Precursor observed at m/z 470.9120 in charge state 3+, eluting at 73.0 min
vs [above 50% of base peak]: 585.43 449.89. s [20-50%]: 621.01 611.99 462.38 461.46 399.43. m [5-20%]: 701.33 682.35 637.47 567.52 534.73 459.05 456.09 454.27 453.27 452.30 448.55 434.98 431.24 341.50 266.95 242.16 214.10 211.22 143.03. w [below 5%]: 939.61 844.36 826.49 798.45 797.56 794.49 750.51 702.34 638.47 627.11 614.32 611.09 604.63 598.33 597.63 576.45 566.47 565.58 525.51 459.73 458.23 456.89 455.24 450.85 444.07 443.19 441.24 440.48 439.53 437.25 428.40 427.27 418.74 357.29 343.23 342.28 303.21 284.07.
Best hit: (+57.02)-LATEAADDILHGK (prob. 80%) or none of these (prob. 20%)
Precursor neutral mass: 1409.714 Da
Interpreted peaks: {"214.10": "a2", "242.16": "b2", "266.95": "y7+++", "341.50": "y3 or y6++", "399.43": "y7++", "434.98": "y8++", "454.27": "y4", "455.24": "y4 isotope", "461.46": "y9-H2O++", "567.52": "y5", "585.43": "y11++", "611.99": "y12-H2O++", "614.32": "b6", "621.01": "y12++", "682.35": "y6", "797.56": "y7", "798.45": "y7 isotope", "844.36": "b8", "939.61": "y9"}

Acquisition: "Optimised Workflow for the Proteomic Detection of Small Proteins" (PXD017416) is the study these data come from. The sample was prepared from Bacillus subtilis subsp. subtilis str. 168. The digestion used trypsin. The spectra were recorded with CID fragmentation. Low-resolution MS/MS; allow 0.5 m/z on fragment masses.